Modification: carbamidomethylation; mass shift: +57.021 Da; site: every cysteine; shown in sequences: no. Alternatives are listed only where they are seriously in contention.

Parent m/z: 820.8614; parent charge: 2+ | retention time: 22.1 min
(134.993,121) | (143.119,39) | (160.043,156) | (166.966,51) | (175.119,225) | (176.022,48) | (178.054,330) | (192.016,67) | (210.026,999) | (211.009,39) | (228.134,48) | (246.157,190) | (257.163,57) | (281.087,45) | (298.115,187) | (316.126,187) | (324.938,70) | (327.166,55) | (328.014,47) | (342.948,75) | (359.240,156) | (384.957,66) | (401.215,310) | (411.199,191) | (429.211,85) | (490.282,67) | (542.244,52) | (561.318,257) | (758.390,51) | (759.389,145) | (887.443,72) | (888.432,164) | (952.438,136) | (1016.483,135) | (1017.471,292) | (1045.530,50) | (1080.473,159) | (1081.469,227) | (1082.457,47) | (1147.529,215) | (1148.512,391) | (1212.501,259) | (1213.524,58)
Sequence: SGGGGLMEEM[Oxidation]N[Deamidated]AMLAR (confidence 0.98)
Chemical formula: C64H109N19O25S3
Calculated monoisotopic mass: 1639.7004 Da
Error: +4.8 ppm
Bond coverage: 8 of 15
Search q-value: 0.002
Source protein: Vasodilator-stimulated phosphoprotein (VASP, P50552)
Protein positions: 258-273
Species: Homo sapiens
Order taken from the database: S1-G5, E8-N11
Assignments: 175.119 (y1), 228.134 (int. GGL), 246.157 (y2), 298.115 (b5-H2O), 316.126 (b5), 359.240 (y3), 401.215 (a6), 411.199 (b6-H2O), 429.211 (b6), 490.282 (y4), 542.244 (b7-H2O), 561.318 (y5), 759.389 (y7-CH4SO), 888.432 (y8-CH4SO), 1017.471 (y9-CH4SO), 1081.469 (y9), 1148.512 (y10-CH4SO), 1212.501 (y10)

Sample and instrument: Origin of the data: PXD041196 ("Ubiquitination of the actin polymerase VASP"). This sample is of Homo sapiens origin. The sample: strain: HEK293; material: immunoprecipitated Myc-VASP gel band; genotype: overexpression of Myc-tagged human VASP; treatment: MG-132; dose: 10 µM; time: 1 h; extract: Myc immunoprecipitation. Peptides were generated by digestion with trypsin. Spectra were acquired by HCD fragmentation; the instrument was Q Exactive HF.